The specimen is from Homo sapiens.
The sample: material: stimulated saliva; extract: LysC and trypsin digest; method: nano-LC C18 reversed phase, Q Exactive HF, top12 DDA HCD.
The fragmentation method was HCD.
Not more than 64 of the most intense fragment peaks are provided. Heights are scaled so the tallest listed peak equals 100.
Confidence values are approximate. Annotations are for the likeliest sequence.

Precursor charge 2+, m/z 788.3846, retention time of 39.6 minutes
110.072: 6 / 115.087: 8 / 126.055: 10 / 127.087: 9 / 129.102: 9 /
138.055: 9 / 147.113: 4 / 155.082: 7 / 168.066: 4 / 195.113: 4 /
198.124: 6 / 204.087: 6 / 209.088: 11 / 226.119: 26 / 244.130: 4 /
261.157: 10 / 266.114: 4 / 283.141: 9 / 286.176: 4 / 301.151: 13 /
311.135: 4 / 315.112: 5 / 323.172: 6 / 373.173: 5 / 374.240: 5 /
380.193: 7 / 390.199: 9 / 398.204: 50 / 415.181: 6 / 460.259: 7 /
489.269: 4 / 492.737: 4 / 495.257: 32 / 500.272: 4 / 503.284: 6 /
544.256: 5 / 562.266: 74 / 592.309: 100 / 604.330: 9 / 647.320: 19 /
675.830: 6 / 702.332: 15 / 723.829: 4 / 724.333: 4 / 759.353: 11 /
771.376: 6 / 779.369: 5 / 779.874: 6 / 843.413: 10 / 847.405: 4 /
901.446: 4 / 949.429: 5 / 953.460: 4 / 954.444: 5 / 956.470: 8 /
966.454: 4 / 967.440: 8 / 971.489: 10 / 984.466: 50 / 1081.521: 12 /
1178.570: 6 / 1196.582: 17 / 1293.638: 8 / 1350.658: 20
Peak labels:
* 592.309 = y6
* 398.204 = y4
* 984.466 = b10
* 495.257 = y5
* 226.119 = b2
* 1350.658 = y14
* 647.320 = y13++
* 1196.582 = y12
* 301.151 = y3
* 1081.521 = b11
* 843.413 = y9
* 283.141 = b3
* 127.087 = GP-CO internal
* 956.470 = a10
* 967.440 = b10-NH3
* 1293.638 = y13
* 380.193 = b4
* 155.082 = GP internal
* 779.874 = parent-NH3++
* 1178.570 = b12
* 675.830 = y14++
* 198.124 = a2
* 110.072 = H immonium
* 323.172 = PPQ internal
* 954.444 = y10-NH3
* 492.737 = b10++
* 195.113 = PP internal
* 966.454 = b10-H2O
* 847.405 = b9
* 266.114 = b3-NH3
What it could be:
  PQGPPQQGGHPPPPQG - good, 90%
Mods: none | Theoretical neutral mass: 1574.7590 Da | Precursor error: -2.8 ppm | Matched intensity: 62% | Species: Homo sapiens | Neutral mass: 1574.755 Da | Order taken from the database: P1-Q2, P5-Q7, P14-G16